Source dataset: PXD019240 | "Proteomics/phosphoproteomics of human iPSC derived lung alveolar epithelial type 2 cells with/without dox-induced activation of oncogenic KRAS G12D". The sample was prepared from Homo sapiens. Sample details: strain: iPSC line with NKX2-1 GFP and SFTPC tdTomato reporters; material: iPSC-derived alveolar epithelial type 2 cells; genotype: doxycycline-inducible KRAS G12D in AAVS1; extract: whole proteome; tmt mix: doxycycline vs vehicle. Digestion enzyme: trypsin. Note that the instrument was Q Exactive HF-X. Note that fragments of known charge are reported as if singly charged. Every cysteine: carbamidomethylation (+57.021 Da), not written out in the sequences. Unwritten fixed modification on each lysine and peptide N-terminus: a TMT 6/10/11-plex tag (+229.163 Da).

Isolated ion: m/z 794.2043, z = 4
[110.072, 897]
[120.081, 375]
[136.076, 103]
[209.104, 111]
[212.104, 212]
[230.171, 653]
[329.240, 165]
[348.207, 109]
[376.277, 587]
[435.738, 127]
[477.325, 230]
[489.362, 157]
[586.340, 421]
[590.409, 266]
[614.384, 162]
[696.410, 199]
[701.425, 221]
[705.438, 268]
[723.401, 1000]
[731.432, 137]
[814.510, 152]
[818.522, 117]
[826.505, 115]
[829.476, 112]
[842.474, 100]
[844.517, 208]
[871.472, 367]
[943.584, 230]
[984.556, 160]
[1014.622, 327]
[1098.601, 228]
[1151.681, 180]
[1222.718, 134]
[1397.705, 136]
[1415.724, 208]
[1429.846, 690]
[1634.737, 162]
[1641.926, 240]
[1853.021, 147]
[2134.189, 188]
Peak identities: 1429.85 is y10+, 1641.93 is y12+ +PD, 1853.02 is y14+ +PN, 329.24 is b1+ +V, 731.43 is b5+, 844.52 is b6+ +I, 943.58 is b7+ +V, 1014.62 is b8+ +A, 1151.68 is b9+ +H, 1222.72 is b10+ +A, 826.51 is b6-H2O+, 110.07 is imm H, 120.08 is imm F, 230.17 is intact tag
Best hit: VFGPTIVAHAVPNPDPVTMLQDIKR 90%
Mods: only the fixed ones | Chemical formula: C139[13C]8H239N35[15N]2O38S | Calculated monoisotopic mass: 3172.7837 Da | Share of listed intensity explained: 42% | Cleavages seen: 10 of 24 | Protein match: Rac GTPase-activating protein 1 (RACGAP1, Q9H0H5) | Taxon: Homo sapiens | Precursor neutral mass: 3172.788 Da | Order taken from the database: F2-T5, P12-N13, P14-D15, P16-R25